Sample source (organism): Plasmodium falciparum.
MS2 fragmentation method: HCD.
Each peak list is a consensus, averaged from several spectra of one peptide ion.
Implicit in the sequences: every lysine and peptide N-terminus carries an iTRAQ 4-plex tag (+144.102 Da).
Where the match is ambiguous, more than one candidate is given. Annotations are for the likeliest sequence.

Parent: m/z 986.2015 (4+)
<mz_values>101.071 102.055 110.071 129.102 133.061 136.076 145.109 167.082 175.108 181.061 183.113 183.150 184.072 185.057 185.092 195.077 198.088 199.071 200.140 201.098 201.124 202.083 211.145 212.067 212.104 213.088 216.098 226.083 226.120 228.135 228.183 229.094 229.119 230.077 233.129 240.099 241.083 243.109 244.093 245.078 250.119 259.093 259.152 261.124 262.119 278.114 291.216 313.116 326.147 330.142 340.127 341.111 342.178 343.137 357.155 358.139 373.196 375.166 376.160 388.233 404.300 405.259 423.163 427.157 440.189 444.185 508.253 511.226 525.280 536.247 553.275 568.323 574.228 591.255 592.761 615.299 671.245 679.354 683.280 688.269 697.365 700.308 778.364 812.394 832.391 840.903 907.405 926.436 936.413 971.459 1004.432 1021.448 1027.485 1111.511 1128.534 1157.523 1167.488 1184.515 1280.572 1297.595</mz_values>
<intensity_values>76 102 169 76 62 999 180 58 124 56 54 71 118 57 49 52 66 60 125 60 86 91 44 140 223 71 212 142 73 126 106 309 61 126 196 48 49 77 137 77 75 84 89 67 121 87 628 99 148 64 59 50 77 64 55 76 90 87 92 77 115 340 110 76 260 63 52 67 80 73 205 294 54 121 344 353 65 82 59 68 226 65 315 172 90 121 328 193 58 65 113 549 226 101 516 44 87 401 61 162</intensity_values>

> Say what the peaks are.
291.22 y1, 405.26 y2, 568.32 y3, 697.37 y4, 812.39 y5, 926.44 y6, 1027.49 y7, 1128.53 y8, 840.90 y13(2+), 259.15 b1, 373.20 b2, 615.30 b4, 778.36 b5, 907.41 b6, 1021.45 b7, 1184.52 b8, 1297.60 b9, 388.23 y2-17, 679.35 y4-18, 1111.51 y8-17, 832.39 y13-17(2+), 1167.49 b8-17, 1280.57 b9-17, 183.11 internal IS-18, 198.09 internal SQ-18, 200.14 internal NI-28, 201.10 internal NN-28, 201.12 internal IS, 202.08 internal ND-28, 212.10 internal NP, 216.10 internal SQ, 226.08 internal EN-18, 228.14 internal NI, 229.09 internal NN, 230.08 internal ND, 233.13 internal PY-28, 243.11 internal NQ, 244.09 internal EN, 245.08 internal DE, 250.12 internal NY-28, 261.12 internal PY, 262.12 internal NF, 278.11 internal NY, 326.15 internal PNN, 330.14 internal SQN, 342.18 internal NNI, 343.14 internal NNN, 357.16 internal NQN, 375.17 internal NPY, 376.16 internal NNF, 440.19 internal PNNN, 444.19 internal SQNN, 553.28 internal PNNNI, 700.31 internal PYPNNN, 101.07 immonium Q, 102.06 immonium E, 136.08 immonium Y, 145.11 cleaved tag

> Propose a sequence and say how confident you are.
NNQNYENYISQNNFNPYPNNNITTNDEYNK
Match probability: 99%

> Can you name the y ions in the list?
y1, y2, y3, y4, y5, y6, y7, y8 and y13.

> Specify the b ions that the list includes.
b1, b2, b4, b5, b6, b7, b8 and b9.